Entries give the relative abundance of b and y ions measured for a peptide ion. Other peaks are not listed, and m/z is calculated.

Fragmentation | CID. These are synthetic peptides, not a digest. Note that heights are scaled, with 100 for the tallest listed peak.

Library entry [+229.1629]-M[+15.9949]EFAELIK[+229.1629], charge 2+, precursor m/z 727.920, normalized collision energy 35
376.276	100	y1
377.206	25	b1
489.360	46	y2
506.248	33	b2
602.444	81	y3
653.317	93	b3
731.486	11	y4
802.524	35	y5
853.396	58	b5
949.592	66	y6
966.480	38	b6
1078.635	40	y7
1079.564	70	b7

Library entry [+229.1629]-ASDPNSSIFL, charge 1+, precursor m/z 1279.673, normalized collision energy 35
388.239	3	b2
503.266	100	b3
714.362	7	b5
777.414	12	y7
801.394	9	b6
888.426	30	b7
1001.510	59	b8
1148.578	64	b9

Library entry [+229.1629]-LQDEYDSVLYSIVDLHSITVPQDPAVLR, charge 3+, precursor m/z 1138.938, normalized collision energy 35
471.313	2	b2
555.361	81	y5
586.340	10	b3
670.388	2	y6
715.382	4	b4
716.899	3	y13²⁺
773.441	4	y14²⁺
878.446	6	b5
880.489	1	y16²⁺
895.500	100	y8
937.031	2	y17²⁺
980.547	2	y18²⁺
993.473	17	b6
994.568	22	y9
1060.541	26	b16²⁺
1062.078	6	y19²⁺
1080.505	4	b7
1095.616	48	y10
1104.057	34	b17²⁺
1118.620	8	y20²⁺
1160.599	15	b18²⁺
1168.155	1	y21²⁺
1179.573	11	b8
1208.700	13	y11
1211.123	10	b19²⁺
1211.671	19	y22²⁺
1260.657	30	b20²⁺
1269.184	2	y23²⁺
1292.657	11	b9
1295.732	32	y12
1309.184	2	b21²⁺
1350.716	2	y24²⁺
1373.213	2	b22²⁺
1415.237	12	y25²⁺
1430.726	97	b23²⁺
1432.791	15	y13
1455.720	7	b10
1514.771	2	b25²⁺
1536.780	1	y27²⁺
1542.753	4	b11
1545.875	2	y14
1564.305	2	b26²⁺
1620.848	6	b27²⁺
1655.837	2	b12
1660.902	3	y15
1754.905	5	b13
1759.970	4	y16
1869.932	11	b14
1873.054	1	y17
1960.086	1	y18
1983.016	10	b15

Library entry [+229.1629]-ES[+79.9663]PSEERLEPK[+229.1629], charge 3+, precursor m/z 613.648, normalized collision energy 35
301.689	1	y3²⁺
359.213	6	b1
376.276	8	y1
436.282	10	y5²⁺
473.328	19	y2
500.803	48	y6²⁺
526.211	15	b2
562.745	5	b7²⁺
565.324	68	y7²⁺
602.371	9	y3
619.287	1	b8²⁺
623.264	1	b3
657.367	100	y9²⁺
683.808	15	b9²⁺
710.296	1	b4
715.455	5	y4
732.334	4	b10²⁺
740.866	3	y10²⁺
839.339	5	b5
871.556	1	y5

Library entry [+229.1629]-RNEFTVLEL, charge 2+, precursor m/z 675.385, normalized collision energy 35
374.229	2	y3
439.240	6	b5²⁺
473.297	1	y4
488.774	14	b6²⁺
500.314	1	b2
545.316	25	b7²⁺
609.838	100	b8²⁺
629.357	4	b3
776.425	2	b4
877.473	2	b5
976.541	8	b6
1089.625	6	b7

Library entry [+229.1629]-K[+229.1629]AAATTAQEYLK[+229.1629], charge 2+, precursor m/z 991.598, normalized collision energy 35
376.276	69	y1
489.360	41	y2
501.821	2	b6²⁺
537.340	7	b7²⁺
587.428	100	b1
601.369	25	b8²⁺
652.423	90	y3
658.465	61	b2
665.890	63	b9²⁺
698.388	2	y11²⁺
729.502	62	b3
747.422	47	b10²⁺
781.466	44	y4
800.539	56	b4
803.964	81	b11²⁺
901.587	33	b5
909.524	26	y5
980.561	17	y6
1002.635	16	b6
1073.672	33	b7
1081.609	44	y7
1182.657	52	y8
1201.730	47	b8
1253.694	57	y9
1324.731	57	y10
1330.773	91	b9
1395.768	88	y11
1493.836	49	b10
1606.921	57	b11

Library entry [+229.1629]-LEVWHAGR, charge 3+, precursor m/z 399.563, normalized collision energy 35
175.119	9	y1
220.622	53	y4²⁺
232.140	16	y2
303.178	100	y3
313.662	17	y5²⁺
343.254	3	b1
363.196	19	y6²⁺
427.717	1	y7²⁺
440.236	87	y4
447.755	38	b5²⁺
472.297	38	b2
483.274	6	b6²⁺
511.785	2	b7²⁺
571.365	76	b3
626.316	10	y5
757.445	30	b4

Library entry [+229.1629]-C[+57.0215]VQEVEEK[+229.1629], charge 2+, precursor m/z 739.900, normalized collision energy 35
367.218	5	y4²⁺
376.276	91	y1
390.201	87	b1
431.740	4	y5²⁺
489.269	49	b2
505.318	100	y2
617.328	83	b3
634.361	90	y3
733.429	55	y4
746.370	55	b4
845.439	65	b5
862.472	44	y5
974.481	93	b6
990.531	62	y6
1089.599	76	y7
1103.524	56	b7

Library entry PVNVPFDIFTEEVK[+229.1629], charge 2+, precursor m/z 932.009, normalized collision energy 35
311.171	11	b3
376.276	15	y1
410.240	18	b4
475.344	5	y2
507.293	1	b5
547.818	1	y7²⁺
604.387	6	y3
605.332	2	y8²⁺
654.361	3	b6
678.866	1	y9²⁺
727.392	17	y10²⁺
733.429	6	y4
769.388	8	b7
776.927	6	y11²⁺
833.948	4	y12²⁺
834.477	11	y5
882.472	12	b8
883.482	7	y13²⁺
981.545	18	y6
1029.540	4	b9
1094.630	11	y7
1130.588	2	b10
1209.656	5	y8
1259.631	2	b11
1356.725	4	y9
1388.673	3	b12
1453.778	100	y10
1487.742	9	b13
1552.846	3	y11
1666.889	2	y12